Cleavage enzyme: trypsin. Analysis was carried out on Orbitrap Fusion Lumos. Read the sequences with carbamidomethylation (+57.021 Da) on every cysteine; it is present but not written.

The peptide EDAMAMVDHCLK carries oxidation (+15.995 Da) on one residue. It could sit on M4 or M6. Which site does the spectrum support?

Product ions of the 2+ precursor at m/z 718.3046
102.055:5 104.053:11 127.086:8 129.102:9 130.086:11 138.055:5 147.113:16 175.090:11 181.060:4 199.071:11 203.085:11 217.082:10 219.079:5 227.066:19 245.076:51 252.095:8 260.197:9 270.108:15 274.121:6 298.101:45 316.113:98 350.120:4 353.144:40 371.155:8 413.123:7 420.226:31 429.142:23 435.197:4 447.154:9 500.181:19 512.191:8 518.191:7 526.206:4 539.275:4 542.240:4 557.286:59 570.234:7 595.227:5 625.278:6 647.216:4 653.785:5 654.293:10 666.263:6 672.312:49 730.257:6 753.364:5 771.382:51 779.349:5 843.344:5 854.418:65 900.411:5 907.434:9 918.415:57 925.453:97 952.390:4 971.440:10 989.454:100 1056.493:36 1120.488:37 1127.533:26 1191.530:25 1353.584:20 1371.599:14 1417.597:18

b4 at 447.154, y7 at 918.415 and y8 at 989.454 can be explained by M6 but not by M4. M6 is the modified position, so the peptide reads EDAMAM(+15.99)VDHCLK.

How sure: 99%
Peak assignments: 102.055 [a1], 104.053 [immonium M], 129.102 [y1-H2O], 130.086 [y1-NH3], 147.113 [y1], 175.090 [internal AM-CO], 203.085 [internal AM], 217.082 [a2], 219.079 [internal AM(+15.99)], 227.066 [b2-H2O], 245.076 [b2], 260.197 [y2], 274.121 [internal CL], 298.101 [b3-H2O], 316.113 [b3], 350.120 [internal MAM(+15.99)], 413.123 [internal DHC], 420.226 [y3], 429.142 [b4-H2O], 447.154 [b4], 500.181 [b5-H2O], 512.191 [internal VDHC], 518.191 [b5], 526.206 [internal DHCL], 539.275 [y4-H2O], 557.286 [y4], 647.216 [b6-H2O], 653.785 [y11^2+], 672.312 [y5], 753.364 [y6-H2O], 771.382 [y6], 854.418 [y7-CH4SO], 900.411 [y7-H2O], 918.415 [y7], 925.453 [y8-CH4SO], 971.440 [y8-H2O], 989.454 [y8], 1056.493 [y9-CH4SO], 1120.488 [y9], 1127.533 [y10-CH4SO], 1191.530 [y10]